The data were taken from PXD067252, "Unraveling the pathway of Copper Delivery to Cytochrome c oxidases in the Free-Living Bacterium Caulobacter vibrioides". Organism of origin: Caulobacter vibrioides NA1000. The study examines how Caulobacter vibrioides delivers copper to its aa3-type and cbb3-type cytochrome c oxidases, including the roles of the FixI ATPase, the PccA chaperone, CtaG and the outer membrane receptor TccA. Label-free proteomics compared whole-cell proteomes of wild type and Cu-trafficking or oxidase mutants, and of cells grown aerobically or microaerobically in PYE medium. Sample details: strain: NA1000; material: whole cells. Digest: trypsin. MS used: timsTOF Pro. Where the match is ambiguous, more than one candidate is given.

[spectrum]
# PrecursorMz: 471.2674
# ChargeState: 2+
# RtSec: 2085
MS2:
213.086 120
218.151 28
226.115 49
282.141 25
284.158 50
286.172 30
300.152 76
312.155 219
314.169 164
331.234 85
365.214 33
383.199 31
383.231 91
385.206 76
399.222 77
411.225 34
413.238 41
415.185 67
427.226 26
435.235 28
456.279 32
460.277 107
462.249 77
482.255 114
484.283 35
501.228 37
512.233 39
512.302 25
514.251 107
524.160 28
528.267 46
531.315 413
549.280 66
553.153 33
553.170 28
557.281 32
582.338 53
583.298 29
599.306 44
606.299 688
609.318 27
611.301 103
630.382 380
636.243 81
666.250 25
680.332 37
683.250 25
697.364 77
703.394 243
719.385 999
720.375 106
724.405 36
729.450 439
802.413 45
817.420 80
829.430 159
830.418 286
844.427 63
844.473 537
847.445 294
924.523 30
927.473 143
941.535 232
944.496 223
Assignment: PDVVAELAK, 0.99
Theoretical neutral mass: 940.5229 Da | Bonds covered: 7 of 8 | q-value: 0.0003 | From protein: NAD/NADH-dependent eicosanoid dehydrogenase (CCNA_02095, A0A0H3C864) | Measured neutral mass: 940.520 Da
Assigned peaks: 844.47 is y8 | 729.45 is y7 | 531.32 is y5 | 630.38 is y6 | 941.54 is precursor | 312.16 is b3 | 314.17 is int DVV | 213.09 is b2 | 482.26 is b5 | 460.28 is y4 | 611.30 is b6 | 383.23 is a4 | 331.23 is y3 | 399.22 is int VVAE | 385.21 is int DVVA | 284.16 is a3 | 413.24 is int VAEL | 411.23 is b4 | 218.15 is y2